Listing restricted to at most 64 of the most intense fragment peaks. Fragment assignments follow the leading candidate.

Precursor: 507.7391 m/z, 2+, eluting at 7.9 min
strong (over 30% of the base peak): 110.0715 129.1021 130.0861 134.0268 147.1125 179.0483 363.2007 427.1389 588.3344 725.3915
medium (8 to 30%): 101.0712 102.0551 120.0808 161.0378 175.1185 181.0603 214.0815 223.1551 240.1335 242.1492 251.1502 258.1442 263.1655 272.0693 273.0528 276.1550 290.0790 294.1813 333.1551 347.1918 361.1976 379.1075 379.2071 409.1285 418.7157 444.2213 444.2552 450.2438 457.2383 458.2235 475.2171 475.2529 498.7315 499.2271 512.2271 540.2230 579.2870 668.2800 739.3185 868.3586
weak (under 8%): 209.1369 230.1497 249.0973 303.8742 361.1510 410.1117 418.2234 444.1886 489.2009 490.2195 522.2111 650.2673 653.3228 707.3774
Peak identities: 147.1125: y(1), 276.1550: y(2), 347.1918: y(3), 475.2529: y(4), 588.3344: y(5), 725.3915: y(6), 363.2007: y(6)++, 290.0790: b(2), 427.1389: b(3), 540.2230: b(4), 668.2800: b(5), 739.3185: b(6), 868.3586: b(7), 129.1021: y(1)-H2O, 130.0861: y(1)-NH3, 258.1442: y(2)-H2O, 457.2383: y(4)-H2O, 458.2235: y(4)-NH3, 707.3774: y(6)-H2O, 418.7157: y(7)-H2O++, 272.0693: b(2)-H2O, 273.0528: b(2)-NH3, 409.1285: b(3)-H2O, 410.1117: b(3)-NH3, 522.2111: b(4)-H2O, 650.2673: b(5)-H2O, 512.2271: a(4), 498.7315: prec-H2O++, 499.2271: prec-NH3++, 223.1551: int HL-CO, 242.1492: int LQ, 251.1502: int HL, 379.2071: int HLQ, 450.2438: int HLQA, 101.0712: Imm-Q, 102.0551: Imm-E, 110.0715: Imm-H
Suggested sequence: C[+57.0215]Q[+0.9840]HLQAEK (prob. 99%)
Modified residues: carbamidomethylation on C1 and deamidation on Q2
Elemental formula: C41H67N13O15S
Monoisotopic mass: 1013.4600 Da
Error: +3.6 ppm
Share of listed intensity explained: 72%
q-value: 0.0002
From protein: Myosin-9 (MYH9, P35579)
Position in protein: 931-938
Precursor neutral mass: 1013.464 Da
Order not fixed by the main ion series: C1-Q2

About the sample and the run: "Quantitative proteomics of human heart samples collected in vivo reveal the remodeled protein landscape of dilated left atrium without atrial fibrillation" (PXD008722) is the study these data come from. Sample species: Homo sapiens. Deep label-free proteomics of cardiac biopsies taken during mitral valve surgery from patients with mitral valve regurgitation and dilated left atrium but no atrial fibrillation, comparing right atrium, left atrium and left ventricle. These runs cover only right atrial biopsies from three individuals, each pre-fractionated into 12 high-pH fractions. Experimental condition: material: right atrium biopsy; clinical group: mitral valve regurgitation; fraction: 11. Digestion: trypsin. Data were collected with HCD fragmentation on Q Exactive.